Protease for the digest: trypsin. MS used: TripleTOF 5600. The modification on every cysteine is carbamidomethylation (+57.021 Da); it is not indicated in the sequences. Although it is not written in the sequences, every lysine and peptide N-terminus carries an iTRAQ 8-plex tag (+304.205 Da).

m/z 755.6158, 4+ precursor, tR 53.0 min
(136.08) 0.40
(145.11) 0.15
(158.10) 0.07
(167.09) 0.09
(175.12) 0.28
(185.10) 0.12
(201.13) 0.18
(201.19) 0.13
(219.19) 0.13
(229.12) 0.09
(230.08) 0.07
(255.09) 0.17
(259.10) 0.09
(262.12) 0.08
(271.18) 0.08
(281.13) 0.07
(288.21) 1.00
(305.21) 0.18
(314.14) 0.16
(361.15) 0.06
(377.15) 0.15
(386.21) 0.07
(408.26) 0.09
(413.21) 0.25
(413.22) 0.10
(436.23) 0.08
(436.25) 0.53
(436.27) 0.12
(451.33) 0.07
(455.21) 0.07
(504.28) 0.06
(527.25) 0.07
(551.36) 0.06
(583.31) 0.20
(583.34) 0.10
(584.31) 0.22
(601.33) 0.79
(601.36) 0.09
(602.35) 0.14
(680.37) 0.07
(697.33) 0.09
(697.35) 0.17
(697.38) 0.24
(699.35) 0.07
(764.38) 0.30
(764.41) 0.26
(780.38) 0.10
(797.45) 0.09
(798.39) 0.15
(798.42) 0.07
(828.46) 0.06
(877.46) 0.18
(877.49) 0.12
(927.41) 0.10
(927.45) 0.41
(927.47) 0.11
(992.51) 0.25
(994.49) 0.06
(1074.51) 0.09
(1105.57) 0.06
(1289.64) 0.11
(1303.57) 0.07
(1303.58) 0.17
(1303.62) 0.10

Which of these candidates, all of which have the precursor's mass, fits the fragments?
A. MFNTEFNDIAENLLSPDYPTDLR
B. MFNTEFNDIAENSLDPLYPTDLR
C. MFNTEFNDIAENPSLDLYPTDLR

C - MFNTEFNDIAENPSLDLYPTDLR.

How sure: 0.99
Fragment matches:
m/z 288.21: y(2)
m/z 504.28: y(4)
m/z 601.33: y(5)
m/z 764.41: y(6)
m/z 877.49: y(7)
m/z 992.51: y(8)
m/z 1105.57: y(9)
m/z 436.25: b(1)
m/z 697.35: b(3)
m/z 798.42: b(4)
m/z 927.45: b(5)
m/z 1074.51: b(6)
m/z 1303.58: b(8)
m/z 271.18: y(2)-NH3
m/z 386.21: y(3)-NH3
m/z 584.31: y(5)-NH3
m/z 408.26: a(1)
m/z 314.14: PTD internal
m/z 305.21: tag ion